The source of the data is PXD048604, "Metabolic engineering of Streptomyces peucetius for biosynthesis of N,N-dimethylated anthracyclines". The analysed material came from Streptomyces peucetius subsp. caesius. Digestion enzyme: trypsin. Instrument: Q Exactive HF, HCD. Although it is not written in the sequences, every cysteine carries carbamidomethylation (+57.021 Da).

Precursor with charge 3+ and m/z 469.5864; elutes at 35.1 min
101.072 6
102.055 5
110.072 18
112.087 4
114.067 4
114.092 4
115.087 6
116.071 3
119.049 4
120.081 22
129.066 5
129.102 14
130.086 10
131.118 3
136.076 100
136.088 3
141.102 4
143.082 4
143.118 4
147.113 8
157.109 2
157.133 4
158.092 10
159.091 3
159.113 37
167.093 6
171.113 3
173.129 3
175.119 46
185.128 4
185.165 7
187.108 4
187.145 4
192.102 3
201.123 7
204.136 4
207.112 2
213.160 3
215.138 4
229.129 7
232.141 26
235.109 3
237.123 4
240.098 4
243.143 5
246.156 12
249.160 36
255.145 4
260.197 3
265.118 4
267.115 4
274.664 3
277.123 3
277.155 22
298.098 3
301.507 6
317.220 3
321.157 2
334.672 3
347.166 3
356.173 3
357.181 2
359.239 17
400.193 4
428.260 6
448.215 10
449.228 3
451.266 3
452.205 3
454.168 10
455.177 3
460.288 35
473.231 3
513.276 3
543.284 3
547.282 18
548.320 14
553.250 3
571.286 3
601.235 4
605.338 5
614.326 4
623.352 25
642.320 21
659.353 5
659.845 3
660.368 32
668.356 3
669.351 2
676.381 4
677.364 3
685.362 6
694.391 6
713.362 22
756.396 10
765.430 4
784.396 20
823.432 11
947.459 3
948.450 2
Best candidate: AGDRLEAAYTLAR
How sure: high
Alternative assignments: none found
Mods: none | Monoisotopic mass: 1405.7314 Da | Matched intensity: 50% | Bond coverage: 11 of 12 | Source protein: Acetyl-coenzyme A carboxylase carboxyl transferase subunits beta/alpha (OGH68_10985, A0ABY6I7Z0) | Location: 86-98 | Protein's organism: Streptomyces peucetius | Observed mass: 1405.737 Da | Order not fixed by the main ion series: D3-R4
Fragment assignments: 101.072 is a2+ | 102.055 is imm E | 112.087 is imm R-NH3 | 115.087 is internal AA-CO | 129.066 is b2+ | 136.076 is imm Y | 143.082 is internal AA | 157.109 is y1-H2O+ | 157.133 is internal LA-CO | 158.092 is y1-NH3+ | 175.119 is y1+ | 185.128 is internal LA | 187.145 is internal TL-CO | 207.112 is internal AY-CO | 215.138 is internal TL | 229.129 is y2-NH3+ | 235.109 is internal AY | 237.123 is internal YT-CO | 246.156 is y2+ | 265.118 is internal YT | 357.181 is b7++ | 359.239 is y3+ | 400.193 is b4+ | 460.288 is y4+ | 513.276 is b5+ | 605.338 is y5-H2O+ | 614.326 is a6+ | 623.352 is y5+ | 642.320 is b6+ | 659.353 is y12-H2O++ | 659.845 is y12-NH3++ | 668.356 is y12++ | 676.381 is y6-H2O+ | 677.364 is y6-NH3+ | 685.362 is a7+ | 694.391 is y6+ | 713.362 is b7+ | 756.396 is a8+ | 765.430 is y7+ | 784.396 is b8+ | 947.459 is b9+